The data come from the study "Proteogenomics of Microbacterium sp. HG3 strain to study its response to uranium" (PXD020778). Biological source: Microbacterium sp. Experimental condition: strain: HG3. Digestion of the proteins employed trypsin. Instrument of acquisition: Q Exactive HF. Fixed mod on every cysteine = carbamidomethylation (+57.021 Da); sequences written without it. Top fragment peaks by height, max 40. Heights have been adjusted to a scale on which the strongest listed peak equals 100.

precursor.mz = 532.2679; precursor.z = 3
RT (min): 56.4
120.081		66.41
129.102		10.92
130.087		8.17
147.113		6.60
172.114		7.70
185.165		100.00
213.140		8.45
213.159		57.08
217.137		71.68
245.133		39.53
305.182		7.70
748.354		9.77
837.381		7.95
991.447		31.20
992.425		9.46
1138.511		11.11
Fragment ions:
  147.113 y1
  305.182 y3
  748.354 y7
  991.447 y10
  1138.511 y11
  213.159 b2
  129.102 y1-H2O
  130.087 y1-NH3
  185.165 a2
  217.137 internal LM-CO
  245.133 internal LM
  120.081 immonium F
Sequence: VLMLFGADGDRDASK, probability 0.90
PTMs: none
Precursor mass error: -0.1 ppm
Intensity explained: 93%
Bonds covered: 6 of 14
Neutral mass: 1593.782 Da
Order not shown by the fragments: V1-L2, M3-L4, G6-D8, G9-D12, A13-S14